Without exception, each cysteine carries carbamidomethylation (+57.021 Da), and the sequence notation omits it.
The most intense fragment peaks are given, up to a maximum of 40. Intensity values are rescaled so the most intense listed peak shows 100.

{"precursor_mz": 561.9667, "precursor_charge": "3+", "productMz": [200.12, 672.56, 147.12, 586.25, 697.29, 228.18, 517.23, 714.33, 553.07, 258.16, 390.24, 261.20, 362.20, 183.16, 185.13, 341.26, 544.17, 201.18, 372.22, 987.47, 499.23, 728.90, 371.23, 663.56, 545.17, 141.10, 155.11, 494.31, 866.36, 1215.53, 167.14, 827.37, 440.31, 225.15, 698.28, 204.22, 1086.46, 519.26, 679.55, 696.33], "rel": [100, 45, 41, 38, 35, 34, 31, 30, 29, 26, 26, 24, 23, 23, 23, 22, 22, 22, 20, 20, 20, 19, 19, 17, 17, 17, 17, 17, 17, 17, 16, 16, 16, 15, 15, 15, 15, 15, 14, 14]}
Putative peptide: NLIKEVCIQSHSQK [99%]
Formula: C71H122N22O23S
Precursor mass error: +0.5 ppm
Matched intensity: 59%
Cleavages seen: 11 of 13
Observed mass: 1682.878 Da
Order not shown by the fragments: N1-L2, S12-Q13
Fragment ions: 147.12 (y1), 200.12 (a2), 228.18 (b2), 258.16 (y2-NH3), 341.26 (b3), 362.20 (y3), 494.31 (y8^2), 499.23 (y4), 544.17 (y9^2), 586.25 (y5), 663.56 (y11-H2O^2), 672.56 (y11^2), 696.33 (y6-H2O or b12-H2O^2), 697.29 (b6 or y6-NH3), 714.33 (y6), 728.90 (y12^2), 827.37 (y7), 987.47 (y8), 1086.46 (y9), 1215.53 (y10)

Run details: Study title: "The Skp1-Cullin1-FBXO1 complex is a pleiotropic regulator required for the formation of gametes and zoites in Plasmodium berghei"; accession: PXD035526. The sample material stems from Plasmodium berghei anka. Conditions of this sample: strain: ANKA; extract: anti-HA co-immunoprecipitation. The fragment scans are low resolution (about ±0.5 m/z).